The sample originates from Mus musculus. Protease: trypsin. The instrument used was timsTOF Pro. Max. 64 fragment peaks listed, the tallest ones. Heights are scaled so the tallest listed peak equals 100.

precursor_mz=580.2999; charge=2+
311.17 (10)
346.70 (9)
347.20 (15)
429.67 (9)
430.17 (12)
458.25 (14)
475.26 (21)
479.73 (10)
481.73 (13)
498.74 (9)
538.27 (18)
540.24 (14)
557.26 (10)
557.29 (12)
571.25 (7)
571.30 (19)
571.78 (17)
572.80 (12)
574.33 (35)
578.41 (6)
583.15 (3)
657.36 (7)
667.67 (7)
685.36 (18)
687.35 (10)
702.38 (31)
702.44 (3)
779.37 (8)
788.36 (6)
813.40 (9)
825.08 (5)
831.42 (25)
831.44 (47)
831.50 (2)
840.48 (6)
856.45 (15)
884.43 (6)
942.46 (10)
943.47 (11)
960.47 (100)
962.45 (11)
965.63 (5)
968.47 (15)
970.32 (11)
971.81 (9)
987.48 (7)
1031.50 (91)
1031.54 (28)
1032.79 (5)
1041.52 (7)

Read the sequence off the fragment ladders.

Since the precursor at m/z 580.2999 has charge 2+, its neutral mass is 1158.585 Da.

Start at 19.018 (water plus a proton) and follow the y series from the C-terminus:
y(n) 347.20: +328.18 = a gap, left open
y(n) 475.26: +128.06 = Q
y(n) 574.33: +99.07 = V
y(n) 702.38: +128.05 = Q
y(n) 831.44: +129.06 = E
y(n) 960.47: +129.03 = E
y(n) 1031.50: +71.03 = A
The whole peptide (MH+) lies 128.09 above the last y ion, matching K

So far the sequence reads KAEEQVQ[328.18], with masses in place of the unread parts.

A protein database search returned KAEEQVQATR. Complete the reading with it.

The gap of 328.18 is ATR, calculated 328.186.
Whole peptide: calculated 1158.599 Da, measured 1158.585.

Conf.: firm
Peak annotations:
311.17 b3-H2O
347.20 y3
475.26 y4
557.29 y5-NH3
571.30 p-H2O++
571.78 p-NH3++
574.33 y5
685.36 b6
702.38 y6
813.40 b7
831.44 y7
856.45 a8
884.43 b8
942.46 y8-H2O
943.47 y8-H2O isotope
960.47 y8
968.47 b9-NH3
1031.50 y9